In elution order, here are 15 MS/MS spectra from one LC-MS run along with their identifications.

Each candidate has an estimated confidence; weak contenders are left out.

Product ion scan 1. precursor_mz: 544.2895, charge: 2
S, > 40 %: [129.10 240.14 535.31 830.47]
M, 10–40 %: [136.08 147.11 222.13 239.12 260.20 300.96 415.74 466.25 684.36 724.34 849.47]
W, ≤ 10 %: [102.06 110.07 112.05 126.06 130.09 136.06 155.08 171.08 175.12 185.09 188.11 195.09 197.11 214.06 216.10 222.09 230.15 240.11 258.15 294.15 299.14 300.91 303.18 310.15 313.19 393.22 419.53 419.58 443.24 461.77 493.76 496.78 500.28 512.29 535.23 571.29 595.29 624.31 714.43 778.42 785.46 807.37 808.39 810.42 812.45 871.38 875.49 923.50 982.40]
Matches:
1) THASNIAVM[+15.9949]K, probability 90%
Elemental formula: C45H78N14O15S; Calculated monoisotopic mass: 1086.5492 Da; Precursor mass error: +14.0 ppm; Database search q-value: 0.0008
Fragment ions: 110.07 -> Imm-H; 129.10 -> y1-18; 130.09 -> y1-17; 147.11 -> y1; 230.15 -> y2-64; 239.12 -> b2; 294.15 -> y2; 310.15 -> b3; 393.22 -> y3; 461.77 -> y9-64^2; 493.76 -> y9^2; 512.29 -> p-64^2; 624.31 -> b6; 714.43 -> y7-64; 778.42 -> y7; 785.46 -> y8-64; 849.47 -> y8
Likely also present: NTM[+15.9949]EEYQR/2 at m/z 543.74, with 175.12 -> y1; 216.10 -> b2; 303.18 -> y2; 466.25 -> y3; 595.29 -> y4; 724.34 -> y5; 871.38 -> y6

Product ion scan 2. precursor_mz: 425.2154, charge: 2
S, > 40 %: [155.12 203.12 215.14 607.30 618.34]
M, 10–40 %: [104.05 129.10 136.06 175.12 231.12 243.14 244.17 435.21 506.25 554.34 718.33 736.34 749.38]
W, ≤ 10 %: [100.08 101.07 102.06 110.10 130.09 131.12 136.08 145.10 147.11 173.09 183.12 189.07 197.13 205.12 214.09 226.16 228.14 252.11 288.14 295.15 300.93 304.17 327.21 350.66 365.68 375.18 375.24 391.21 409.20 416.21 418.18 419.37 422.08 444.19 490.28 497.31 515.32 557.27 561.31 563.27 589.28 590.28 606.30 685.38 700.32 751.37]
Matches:
1) LETAMER, probability 99%
Elemental formula: C34H60N10O13S; Calculated monoisotopic mass: 848.4062 Da; Precursor mass error: +11.8 ppm; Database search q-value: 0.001; Source protein: Aminotransferase (CKN69_07995, A0A7Z8G448); Residues: 375-381
Fragment ions: 102.06 -> Imm-E; 104.05 -> Imm-M; 175.12 -> y1; 215.14 -> a2; 243.14 -> b2; 295.15 -> y5-18^2; 304.17 -> y2; 416.21 -> p-18^2; 418.18 -> y3-17; 435.21 -> y3; 506.25 -> y4; 589.28 -> y5-18; 607.30 -> y5; 718.33 -> y6-18; 736.34 -> y6
Likely also present: VMGAVM[+15.9949]PK/2 at m/z 424.73, with 147.11 -> y1; 231.12 -> b2; 244.17 -> y2; 288.14 -> b3; 391.21 -> y3; 490.28 -> y4; 561.31 -> y5; 618.34 -> y6; 749.38 -> y7

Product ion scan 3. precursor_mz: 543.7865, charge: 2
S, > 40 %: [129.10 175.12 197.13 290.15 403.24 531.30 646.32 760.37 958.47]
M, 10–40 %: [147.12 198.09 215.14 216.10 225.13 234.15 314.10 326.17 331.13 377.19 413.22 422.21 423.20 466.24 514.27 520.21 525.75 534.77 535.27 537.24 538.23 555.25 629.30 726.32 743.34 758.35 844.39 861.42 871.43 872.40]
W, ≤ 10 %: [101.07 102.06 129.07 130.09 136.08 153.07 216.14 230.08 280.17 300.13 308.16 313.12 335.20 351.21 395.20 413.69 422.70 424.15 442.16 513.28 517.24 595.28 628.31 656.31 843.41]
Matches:
1) KSIYEMTSK, probability 90%
Elemental formula: C47H79N11O16S; Calculated monoisotopic mass: 1085.5427 Da; Precursor mass error: +14.5 ppm; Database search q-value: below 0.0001
Fragment ions: 102.06 -> Imm-E; 129.10 -> y1-18; 130.09 -> y1-17; 136.08 -> Imm-Y; 147.12 -> y1; 216.14 -> b2; 234.15 -> y2; 335.20 -> y3; 466.24 -> y4; 535.27 -> p-17^2; 595.28 -> y5; 758.35 -> y6; 871.43 -> y7; 958.47 -> y8

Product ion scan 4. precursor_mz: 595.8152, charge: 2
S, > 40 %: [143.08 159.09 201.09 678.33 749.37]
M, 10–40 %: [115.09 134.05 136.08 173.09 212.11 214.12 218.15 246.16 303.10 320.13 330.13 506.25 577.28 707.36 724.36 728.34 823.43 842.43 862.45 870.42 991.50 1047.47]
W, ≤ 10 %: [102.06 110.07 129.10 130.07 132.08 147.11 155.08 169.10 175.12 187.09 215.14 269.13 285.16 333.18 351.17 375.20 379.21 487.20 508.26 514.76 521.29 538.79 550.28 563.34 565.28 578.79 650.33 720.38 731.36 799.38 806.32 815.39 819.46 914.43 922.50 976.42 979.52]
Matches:
1) NPGVVEYVDAK, probability 90%
Elemental formula: C53H83N13O18; Calculated monoisotopic mass: 1189.5979 Da; Precursor mass error: +15.1 ppm; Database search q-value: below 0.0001
Fragment ions: 102.06 -> Imm-E; 129.10 -> y1-18; 136.08 -> Imm-Y; 147.11 -> y1; 212.11 -> b2; 218.15 -> y2; 269.13 -> b3; 333.18 -> y3; 351.17 -> b4-17; 538.79 -> y10^2; 724.36 -> y6; 823.43 -> y7; 922.50 -> y8; 979.52 -> y9
Likely also present: AAAAVHEGYWD/2 at m/z 595.28, with 134.05 -> y1; 143.08 -> b2; 214.12 -> b3; 285.16 -> b4; 320.13 -> y2; 650.33 -> b7; 707.36 -> b8; 806.32 -> y6; 870.42 -> b9; 976.42 -> y8; 1047.47 -> y9

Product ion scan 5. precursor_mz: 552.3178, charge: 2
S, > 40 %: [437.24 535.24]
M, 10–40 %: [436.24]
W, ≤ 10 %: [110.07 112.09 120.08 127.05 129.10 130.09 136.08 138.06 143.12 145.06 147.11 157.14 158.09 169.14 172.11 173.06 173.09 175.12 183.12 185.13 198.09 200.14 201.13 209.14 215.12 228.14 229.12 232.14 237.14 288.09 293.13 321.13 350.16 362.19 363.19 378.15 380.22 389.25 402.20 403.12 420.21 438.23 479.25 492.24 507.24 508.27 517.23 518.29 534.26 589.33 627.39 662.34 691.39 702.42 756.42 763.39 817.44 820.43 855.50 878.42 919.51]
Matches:
1) AIVEGVVM[+15.9949]AAK, probability 90%
Elemental formula: C48H86N12O15S; Calculated monoisotopic mass: 1102.6056 Da; Precursor mass error: +14.0 ppm; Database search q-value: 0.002; Source protein: Phosphate acyltransferase (plsX, A0AAW8R9F9); Residues: 16-26
Fragment ions: 129.10 -> y1-18; 130.09 -> y1-17; 147.11 -> y1; 157.14 -> a2; 185.13 -> b2; 200.14 -> y2-18; 201.13 -> y2-17; 402.20 -> y8-17^2; 436.24 -> y4; 627.39 -> y7-64; 691.39 -> y7; 820.43 -> y8; 855.50 -> y9-64; 919.51 -> y9

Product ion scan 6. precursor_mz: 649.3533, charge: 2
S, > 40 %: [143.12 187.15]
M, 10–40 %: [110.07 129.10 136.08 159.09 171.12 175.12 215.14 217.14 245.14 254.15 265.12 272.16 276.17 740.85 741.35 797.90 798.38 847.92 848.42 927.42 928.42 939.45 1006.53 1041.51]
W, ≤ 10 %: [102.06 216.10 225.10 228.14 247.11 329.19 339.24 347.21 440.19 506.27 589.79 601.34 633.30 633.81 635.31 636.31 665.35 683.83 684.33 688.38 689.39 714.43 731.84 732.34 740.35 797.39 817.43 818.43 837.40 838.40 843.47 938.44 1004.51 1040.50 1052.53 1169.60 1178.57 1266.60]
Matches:
1) KYYELSELPR, probability 90%
Elemental formula: C60H92N14O18; Calculated monoisotopic mass: 1296.6714 Da; Precursor mass error: +15.9 ppm; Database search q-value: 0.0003; Source protein: 2-succinylbenzoate--CoA ligase (menE, A0AAW8R678); Residues: 455-464
Fragment ions: 102.06 -> Imm-E; 136.08 -> Imm-Y; 175.12 -> y1; 601.34 -> y5; 714.43 -> y6; 843.47 -> y7; 1006.53 -> y8; 1169.60 -> y9

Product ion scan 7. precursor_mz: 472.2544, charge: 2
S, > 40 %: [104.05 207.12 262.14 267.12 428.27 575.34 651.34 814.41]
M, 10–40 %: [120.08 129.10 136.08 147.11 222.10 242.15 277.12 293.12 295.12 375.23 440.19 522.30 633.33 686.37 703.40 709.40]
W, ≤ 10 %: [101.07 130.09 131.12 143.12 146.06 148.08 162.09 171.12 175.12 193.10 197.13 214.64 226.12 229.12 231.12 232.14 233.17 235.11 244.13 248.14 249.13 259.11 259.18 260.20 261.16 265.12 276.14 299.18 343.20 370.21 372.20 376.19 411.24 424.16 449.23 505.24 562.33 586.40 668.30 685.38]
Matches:
1) SFFTNSLK, probability 90%
Elemental formula: C44H66N10O13; Calculated monoisotopic mass: 942.4811 Da; Precursor mass error: +13.9 ppm; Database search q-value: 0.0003
Fragment ions: 120.08 -> Imm-F; 129.10 -> y1-18; 130.09 -> y1-17; 147.11 -> y1; 207.12 -> a2; 235.11 -> b2; 260.20 -> y2; 562.33 -> y5; 709.40 -> y6
Likely also present: MYEFLDK/2 at m/z 473.23, with 262.14 -> y2; 295.12 -> b2; 375.23 -> y3; 424.16 -> b3; 522.30 -> y4; 651.34 -> y5; 814.41 -> y6

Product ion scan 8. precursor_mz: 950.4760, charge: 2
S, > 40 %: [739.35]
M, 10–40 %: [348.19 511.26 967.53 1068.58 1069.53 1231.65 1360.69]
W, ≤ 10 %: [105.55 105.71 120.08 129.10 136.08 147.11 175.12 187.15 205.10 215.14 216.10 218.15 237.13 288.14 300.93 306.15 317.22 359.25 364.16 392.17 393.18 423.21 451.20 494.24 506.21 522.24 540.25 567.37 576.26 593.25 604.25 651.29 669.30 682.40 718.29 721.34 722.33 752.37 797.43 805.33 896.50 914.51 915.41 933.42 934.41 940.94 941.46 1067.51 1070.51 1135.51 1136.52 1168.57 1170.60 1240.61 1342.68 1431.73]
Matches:
1) FGTYAEYTAVDDHLVAK, probability 99%
Elemental formula: C87H126N20O28; Calculated monoisotopic mass: 1898.9050 Da; Precursor mass error: +17.0 ppm; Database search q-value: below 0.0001
Fragment ions: 120.08 -> Imm-F; 129.10 -> y1-18; 136.08 -> Imm-Y; 147.11 -> y1; 205.10 -> b2; 218.15 -> y2; 288.14 -> b3-18; 306.15 -> b3; 317.22 -> y3; 364.16 -> YAE internal; 393.18 -> GTYA internal; 451.20 -> b4-18; 522.24 -> b5-18; 540.25 -> b5; 567.37 -> y5; 651.29 -> b6-18; 669.30 -> b6; 682.40 -> y6; 797.43 -> y7; 896.50 -> y8; 967.53 -> y9; 1068.58 -> y10; 1231.65 -> y11; 1342.68 -> y12-18; 1360.69 -> y12; 1431.73 -> y13

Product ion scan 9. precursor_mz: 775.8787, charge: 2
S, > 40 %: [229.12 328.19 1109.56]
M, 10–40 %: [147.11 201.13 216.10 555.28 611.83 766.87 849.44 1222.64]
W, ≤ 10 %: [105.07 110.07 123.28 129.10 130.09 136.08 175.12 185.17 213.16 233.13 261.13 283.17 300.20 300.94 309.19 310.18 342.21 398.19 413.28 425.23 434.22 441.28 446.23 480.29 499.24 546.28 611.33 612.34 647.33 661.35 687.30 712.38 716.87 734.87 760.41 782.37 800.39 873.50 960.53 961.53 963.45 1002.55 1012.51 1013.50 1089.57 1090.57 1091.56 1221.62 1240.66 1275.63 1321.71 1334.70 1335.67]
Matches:
1) QM[+15.9949]SGEEILEEEIK, probability 90%
Elemental formula: C64H107N15O27S; Calculated monoisotopic mass: 1549.7182 Da; Precursor mass error: +15.9 ppm; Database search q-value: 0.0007
Fragment ions: 129.10 -> y1-18; 130.09 -> y1-17; 147.11 -> y1; 647.33 -> y5; 760.41 -> y6; 766.87 -> p-18^2; 873.50 -> y7; 1002.55 -> y8; 1275.63 -> y11
Likely also present: VEVLPYHTMGLYK/2 at m/z 775.42, with 229.12 -> b2; 310.18 -> y2; 328.19 -> b3; 441.28 -> b4; 480.29 -> y4; 611.33 -> y5; 712.38 -> y6; 849.44 -> y7; 1012.51 -> y8; 1109.56 -> y9; 1240.66 -> b11; 1321.71 -> y11

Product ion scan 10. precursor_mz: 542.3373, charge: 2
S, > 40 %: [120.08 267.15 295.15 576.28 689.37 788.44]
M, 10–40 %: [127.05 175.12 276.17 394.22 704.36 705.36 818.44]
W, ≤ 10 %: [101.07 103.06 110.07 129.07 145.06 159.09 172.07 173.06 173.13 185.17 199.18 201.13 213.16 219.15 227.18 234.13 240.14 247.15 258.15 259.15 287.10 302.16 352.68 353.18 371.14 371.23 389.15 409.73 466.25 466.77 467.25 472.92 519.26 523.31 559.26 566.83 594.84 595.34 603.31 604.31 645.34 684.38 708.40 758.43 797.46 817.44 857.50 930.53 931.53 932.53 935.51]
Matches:
1) ILVIEINNR, probability 90%
Elemental formula: C48H86N14O14; Calculated monoisotopic mass: 1082.6448 Da; Precursor mass error: +14.1 ppm; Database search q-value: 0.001
Fragment ions: 175.12 -> y1; 199.18 -> a2; 227.18 -> b2; 645.34 -> y5; 758.43 -> y6; 857.50 -> y7
Likely also present: FFVLGNETR/2 at m/z 541.79, with 276.17 -> y2; 295.15 -> b2; 394.22 -> b3; 519.26 -> y4; 576.28 -> y5; 689.37 -> y6; 788.44 -> y7; 935.51 -> y8

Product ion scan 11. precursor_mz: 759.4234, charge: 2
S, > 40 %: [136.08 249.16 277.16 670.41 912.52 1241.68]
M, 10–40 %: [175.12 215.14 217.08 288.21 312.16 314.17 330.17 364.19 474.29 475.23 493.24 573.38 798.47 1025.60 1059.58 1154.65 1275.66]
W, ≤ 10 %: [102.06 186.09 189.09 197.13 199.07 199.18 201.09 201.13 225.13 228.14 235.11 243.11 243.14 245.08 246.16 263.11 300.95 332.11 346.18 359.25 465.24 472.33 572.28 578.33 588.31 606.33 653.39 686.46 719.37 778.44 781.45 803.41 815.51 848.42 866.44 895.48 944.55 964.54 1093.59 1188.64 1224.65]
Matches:
1) YLSEINQPVWIR, probability 99%
Elemental formula: C71H108N18O19; Calculated monoisotopic mass: 1516.8038 Da; Precursor mass error: +18.7 ppm; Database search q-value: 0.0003
Fragment ions: 102.06 -> Imm-E; 136.08 -> Imm-Y; 175.12 -> y1; 189.09 -> SE-28 internal; 197.13 -> PV internal; 199.07 -> SE-18 internal; 201.13 -> LS internal; 217.08 -> SE internal; 228.14 -> IN internal; 243.11 -> NQ internal; 249.16 -> a2; 277.16 -> b2; 288.21 -> y2; 346.18 -> b3-18; 364.19 -> b3; 465.24 -> a4; 474.29 -> y3; 475.23 -> b4-18; 493.24 -> b4; 588.31 -> b5-18; 653.39 -> y5-17; 670.41 -> y5; 781.45 -> y6-17; 798.47 -> y6; 848.42 -> b7; 895.48 -> y7-17; 912.52 -> y7; 1025.60 -> y8; 1154.65 -> y9; 1224.65 -> y10-17; 1241.68 -> y10
Likely also present: ELSEDEELTILAR/2 at m/z 759.40, with 243.14 -> b2; 246.16 -> y2; 330.17 -> b3; 359.25 -> y3; 472.33 -> y4; 573.38 -> y5; 686.46 -> y6; 815.51 -> y7; 944.55 -> y8; 1059.58 -> y9; 1275.66 -> y11

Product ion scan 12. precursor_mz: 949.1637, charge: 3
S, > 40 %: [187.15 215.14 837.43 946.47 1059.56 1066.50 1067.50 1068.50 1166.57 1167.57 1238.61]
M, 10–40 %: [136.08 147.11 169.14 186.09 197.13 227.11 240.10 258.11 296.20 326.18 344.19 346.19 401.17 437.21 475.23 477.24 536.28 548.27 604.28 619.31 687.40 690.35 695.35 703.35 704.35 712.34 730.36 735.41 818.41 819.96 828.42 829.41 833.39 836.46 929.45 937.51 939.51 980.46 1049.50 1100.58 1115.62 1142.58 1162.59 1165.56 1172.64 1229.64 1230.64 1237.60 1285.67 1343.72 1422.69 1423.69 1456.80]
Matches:
1) GDDLIVSHGNGPQVGNLLLQQAAANSEK, probability 90%
Elemental formula: C120H197N37O43; Calculated monoisotopic mass: 2844.4366 Da; Precursor mass error: +11.5 ppm; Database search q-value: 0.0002; Source protein: Carbamate kinase (arcC, A0AAW8RBD1); Residues: 43-70
Fragment ions: 147.11 -> y1; 401.17 -> b4; 477.24 -> y4; 548.27 -> y5; 619.31 -> y6; 690.35 -> y7; 695.35 -> b14^2; 818.41 -> y8; 828.42 -> b17-18^2; 837.43 -> b17^2; 929.45 -> y9-17; 946.47 -> y9; 1059.56 -> y10; 1172.64 -> y11; 1285.67 -> b26^2; 1456.80 -> y14

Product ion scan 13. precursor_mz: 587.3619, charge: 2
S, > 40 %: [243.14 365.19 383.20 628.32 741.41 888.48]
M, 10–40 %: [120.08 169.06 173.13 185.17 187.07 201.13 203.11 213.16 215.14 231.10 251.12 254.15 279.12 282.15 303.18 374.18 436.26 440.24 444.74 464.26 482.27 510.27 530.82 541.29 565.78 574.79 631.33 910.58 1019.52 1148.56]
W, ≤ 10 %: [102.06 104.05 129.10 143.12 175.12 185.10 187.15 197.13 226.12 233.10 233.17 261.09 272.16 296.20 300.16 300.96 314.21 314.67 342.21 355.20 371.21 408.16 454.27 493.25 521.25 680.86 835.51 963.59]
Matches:
1) LPQWYLLLK, probability 90%
Elemental formula: C60H92N12O12; Calculated monoisotopic mass: 1172.6958 Da; Precursor mass error: +11.5 ppm; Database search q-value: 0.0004
Fragment ions: 530.82 -> y8^2; 835.51 -> y6

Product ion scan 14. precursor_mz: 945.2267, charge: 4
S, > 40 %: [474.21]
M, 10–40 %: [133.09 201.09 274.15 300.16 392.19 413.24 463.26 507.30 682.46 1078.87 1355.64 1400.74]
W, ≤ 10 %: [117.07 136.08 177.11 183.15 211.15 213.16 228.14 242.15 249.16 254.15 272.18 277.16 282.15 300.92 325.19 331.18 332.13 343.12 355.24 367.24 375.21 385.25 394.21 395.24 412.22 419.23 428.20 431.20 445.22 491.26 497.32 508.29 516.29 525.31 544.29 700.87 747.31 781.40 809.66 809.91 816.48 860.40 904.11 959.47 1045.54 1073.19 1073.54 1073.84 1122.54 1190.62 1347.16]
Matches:
1) EAVLMPLNSIPEQLDQLNKEETYYVIC[+57.0215]HSGMR, probability 90%
Elemental formula: C164H261N43O53S3; Calculated monoisotopic mass: 3776.8212 Da; Precursor mass error: +14.9 ppm; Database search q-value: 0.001; Source protein: Rhodanese-like domain-containing protein (CKN69_03540, A0A5F0MGP4); Residues: 37-68
Fragment ions: 136.08 -> Imm-Y; 201.09 -> b2; 282.15 -> b3-18; 300.16 -> b3; 325.19 -> PLN internal; 395.24 -> b4-18; 412.22 -> PLNS internal; 413.24 -> b4; 516.29 -> a5; 525.31 -> PLNSI internal; 544.29 -> b5; 747.31 -> y6; 860.40 -> y7; 904.11 -> y22^3; 959.47 -> y8; 1078.87 -> y27^3; 1122.54 -> y28^3; 1347.16 -> y22-17^2; 1355.64 -> y22^2

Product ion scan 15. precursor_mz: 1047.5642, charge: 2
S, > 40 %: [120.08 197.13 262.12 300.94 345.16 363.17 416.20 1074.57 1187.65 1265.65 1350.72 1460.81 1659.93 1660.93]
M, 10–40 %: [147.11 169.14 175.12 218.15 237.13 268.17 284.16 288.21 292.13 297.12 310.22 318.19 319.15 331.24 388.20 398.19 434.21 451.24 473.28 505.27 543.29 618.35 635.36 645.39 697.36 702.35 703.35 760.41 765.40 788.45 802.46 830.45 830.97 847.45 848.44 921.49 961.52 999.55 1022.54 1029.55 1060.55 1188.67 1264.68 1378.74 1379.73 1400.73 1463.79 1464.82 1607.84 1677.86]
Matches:
1) FNTAPVIYLNLSDWQLAK selected as M+1, probability 90%
Elemental formula: C99H149N23O27; Calculated monoisotopic mass: 2092.0993 Da
Fragment ions: 120.08 -> Imm-F; 147.11 -> y1; 169.14 -> PV-28 internal; 197.13 -> PV internal; 218.15 -> y2; 262.12 -> b2; 268.17 -> APV internal; 310.22 -> PVI internal; 331.24 -> y3; 345.16 -> b3-18; 363.17 -> b3; 416.20 -> b4-18; 434.21 -> b4; 473.28 -> PVIY internal; 645.39 -> y5; 760.41 -> y6; 847.45 -> y7; 1074.57 -> y9; 1187.65 -> y10; 1350.72 -> y11; 1463.79 -> y12; 1659.93 -> y14; 1660.93 -> y14 13C

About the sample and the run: Sample conditions: material: bacterial cells; medium: meat simulation medium; time: exponential growth phase. Proteolytic enzyme: trypsin. MS/MS on Q Exactive HF-X, fragmentation by HCD.